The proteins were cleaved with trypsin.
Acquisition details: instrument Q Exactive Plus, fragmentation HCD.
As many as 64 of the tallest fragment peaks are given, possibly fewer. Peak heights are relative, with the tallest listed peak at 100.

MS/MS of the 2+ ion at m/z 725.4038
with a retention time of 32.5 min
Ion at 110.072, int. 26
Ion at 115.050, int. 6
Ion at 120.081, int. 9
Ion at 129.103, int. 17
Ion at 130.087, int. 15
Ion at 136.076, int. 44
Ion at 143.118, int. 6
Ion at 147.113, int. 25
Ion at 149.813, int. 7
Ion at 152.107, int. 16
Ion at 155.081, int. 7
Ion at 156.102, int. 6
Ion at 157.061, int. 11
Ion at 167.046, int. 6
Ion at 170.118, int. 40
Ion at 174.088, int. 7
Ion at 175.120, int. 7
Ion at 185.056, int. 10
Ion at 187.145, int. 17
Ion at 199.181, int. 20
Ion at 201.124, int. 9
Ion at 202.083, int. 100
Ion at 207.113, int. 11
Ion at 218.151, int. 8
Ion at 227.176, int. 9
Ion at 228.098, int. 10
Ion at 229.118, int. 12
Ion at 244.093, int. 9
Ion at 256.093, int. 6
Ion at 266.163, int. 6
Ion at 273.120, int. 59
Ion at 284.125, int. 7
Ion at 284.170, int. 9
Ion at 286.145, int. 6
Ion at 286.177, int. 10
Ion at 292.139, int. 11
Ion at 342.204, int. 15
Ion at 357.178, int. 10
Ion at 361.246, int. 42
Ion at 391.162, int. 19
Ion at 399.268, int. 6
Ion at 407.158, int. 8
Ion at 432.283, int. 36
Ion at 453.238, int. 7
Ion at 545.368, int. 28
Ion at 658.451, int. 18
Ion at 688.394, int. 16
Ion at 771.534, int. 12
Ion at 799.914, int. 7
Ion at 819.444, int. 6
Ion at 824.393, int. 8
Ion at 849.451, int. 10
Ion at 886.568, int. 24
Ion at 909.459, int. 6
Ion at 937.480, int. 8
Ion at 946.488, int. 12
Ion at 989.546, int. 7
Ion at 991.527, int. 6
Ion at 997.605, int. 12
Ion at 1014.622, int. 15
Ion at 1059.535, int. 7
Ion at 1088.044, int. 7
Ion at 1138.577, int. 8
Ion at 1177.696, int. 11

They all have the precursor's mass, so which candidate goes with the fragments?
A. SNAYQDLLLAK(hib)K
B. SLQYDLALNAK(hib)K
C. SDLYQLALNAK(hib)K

A. Matching the b and y ions to the spectrum gives 11 for A, 4 for B and 3 for C.

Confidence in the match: 0.90
Matched peaks: 147.113 is y1; 361.246 is y2; 432.283 is y3; 545.368 is y4; 658.451 is y5; 771.534 is y6; 886.568 is y7; 1014.622 is y8; 1177.696 is y9; 202.083 is b2; 273.120 is b3; 129.103 is y1-H2O; 130.087 is y1-NH3; 997.605 is y8-NH3; 185.056 is b2-NH3; 256.093 is b3-NH3; 174.088 is a2; 199.181 is internal-LL-CO; 201.124 is internal-DL-CO; 227.176 is internal-LL; 229.118 is internal-DL; 244.093 is internal-QD; 286.177 is internal-AK(hib); 342.204 is internal-DLL; 357.178 is internal-QDL; 407.158 is internal-YQD; 136.076 is imm. Y